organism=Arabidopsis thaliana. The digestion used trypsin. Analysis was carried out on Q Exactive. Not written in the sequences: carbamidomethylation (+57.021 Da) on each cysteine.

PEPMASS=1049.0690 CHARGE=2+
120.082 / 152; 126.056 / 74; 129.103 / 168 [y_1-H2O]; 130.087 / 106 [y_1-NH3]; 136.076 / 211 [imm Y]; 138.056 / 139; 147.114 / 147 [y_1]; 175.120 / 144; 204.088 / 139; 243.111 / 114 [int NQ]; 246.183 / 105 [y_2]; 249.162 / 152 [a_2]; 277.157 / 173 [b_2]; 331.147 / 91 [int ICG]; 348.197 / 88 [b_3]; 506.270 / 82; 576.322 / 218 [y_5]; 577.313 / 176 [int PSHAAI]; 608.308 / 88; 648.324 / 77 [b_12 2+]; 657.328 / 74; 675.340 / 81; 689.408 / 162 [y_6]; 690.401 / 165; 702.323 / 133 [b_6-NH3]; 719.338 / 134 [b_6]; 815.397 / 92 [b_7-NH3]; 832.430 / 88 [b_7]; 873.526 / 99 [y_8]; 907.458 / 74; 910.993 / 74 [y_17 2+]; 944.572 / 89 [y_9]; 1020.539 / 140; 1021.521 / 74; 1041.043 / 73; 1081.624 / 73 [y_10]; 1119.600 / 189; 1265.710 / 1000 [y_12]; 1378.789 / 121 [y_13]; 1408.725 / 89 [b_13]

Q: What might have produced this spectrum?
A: YLAENQLPSHAAIICGLVK - 0.99

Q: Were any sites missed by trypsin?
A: No, none.

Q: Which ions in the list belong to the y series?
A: y1, y2, y5, y6, y8, y9, y10, y12, y13 and y17.